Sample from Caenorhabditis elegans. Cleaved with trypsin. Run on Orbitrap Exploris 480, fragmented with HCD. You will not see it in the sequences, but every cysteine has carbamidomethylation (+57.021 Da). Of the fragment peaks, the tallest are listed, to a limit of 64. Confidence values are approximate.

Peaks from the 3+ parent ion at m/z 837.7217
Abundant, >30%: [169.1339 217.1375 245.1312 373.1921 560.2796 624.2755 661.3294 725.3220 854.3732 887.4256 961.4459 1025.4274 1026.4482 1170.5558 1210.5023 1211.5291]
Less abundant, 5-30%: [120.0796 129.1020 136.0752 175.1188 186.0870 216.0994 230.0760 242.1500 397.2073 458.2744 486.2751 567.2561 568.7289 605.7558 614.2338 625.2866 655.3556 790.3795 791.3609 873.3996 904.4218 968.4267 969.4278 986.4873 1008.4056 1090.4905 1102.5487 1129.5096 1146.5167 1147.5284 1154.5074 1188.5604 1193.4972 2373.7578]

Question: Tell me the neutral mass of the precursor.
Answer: Applying (m/z − 1.00728) × 3 yields 2510.143 Da.

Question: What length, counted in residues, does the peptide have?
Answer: The peptide has 25 residues.

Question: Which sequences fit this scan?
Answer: {"LMAGIATNDVDSIGQGNETGGTSM[+15.9949]R": 0.99}

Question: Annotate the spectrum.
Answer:
175.1188	y1
567.2561	y5
624.2755	y6
725.3220	y7
854.3732	y8
968.4267	y9
1025.4274	y10
1210.5023	y12
605.7558	y12++
245.1312	b2
373.1921	b4
486.2751	b5
887.4256	b9
986.4873	b10
1188.5604	b12
560.2796	y6-CH4SO
661.3294	y7-CH4SO
1008.4056	y10-NH3
568.7289	y11-NH3++
1146.5167	y12-CH4SO
1193.4972	y12-NH3
969.4278	y19-NH3++
1170.5558	b12-H2O
217.1375	a2
186.0870	GQ internal
216.0994	TN internal
230.0760	ND internal
242.1500	AGI internal
1147.5284	y12-CH4SO iso1

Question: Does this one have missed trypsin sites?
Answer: No.